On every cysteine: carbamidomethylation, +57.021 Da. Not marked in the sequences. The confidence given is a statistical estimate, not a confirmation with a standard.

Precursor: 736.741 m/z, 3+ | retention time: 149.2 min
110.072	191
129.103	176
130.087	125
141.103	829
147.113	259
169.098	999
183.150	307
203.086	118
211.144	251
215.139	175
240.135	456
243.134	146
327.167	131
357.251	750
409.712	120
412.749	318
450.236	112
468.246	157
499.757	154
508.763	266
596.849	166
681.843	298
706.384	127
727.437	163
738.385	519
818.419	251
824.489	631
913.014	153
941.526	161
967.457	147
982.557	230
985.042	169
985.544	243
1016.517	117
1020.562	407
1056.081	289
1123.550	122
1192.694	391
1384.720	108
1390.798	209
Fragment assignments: 169.10 -> b2, 141.10 -> a2, 357.25 -> y3, 824.49 -> y8, 240.14 -> b3, 1020.56 -> y21^2, 1192.69 -> y12, 412.75 -> y8^2, 183.15 -> int. PL-28, 1056.08 -> y22^2, 508.76 -> b11^2, 147.11 -> y1, 211.14 -> int. PL, 818.42 -> b9, 985.54 -> y20^2+i, 982.56 -> y10, 1390.80 -> y14, 110.07 -> Imm-H, 129.10 -> y1-18, 985.04 -> y20^2, 596.85 -> y12^2, 727.44 -> y7, 941.53 -> y19^2, 468.25 -> int. PPSSV, 499.76 -> b11-18^2, 913.01 -> y18^2, 327.17 -> b4, 130.09 -> y1-17, 409.71 -> b9^2, 1016.52 -> b11, 1384.72 -> b15
ID: PAASGPLSHPTPLSAPPSSVPLK (99%)
Theoretical neutral mass: 2207.1950 Da
Intensity explained: 84%
Backbone bonds with an ion: 12 of 22
Taxon: Homo sapiens
Stretches of unproven order: P6-H9, P10-T11, P12-L13, S14-A15, P17-V20, P21-L22

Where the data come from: Organism: Homo sapiens. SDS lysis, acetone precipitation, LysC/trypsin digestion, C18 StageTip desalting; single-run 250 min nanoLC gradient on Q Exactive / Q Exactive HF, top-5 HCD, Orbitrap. Experimental condition: material: cell line; strain: IGROV1. The sample was digested using trypsin. Precursors were fragmented using HCD.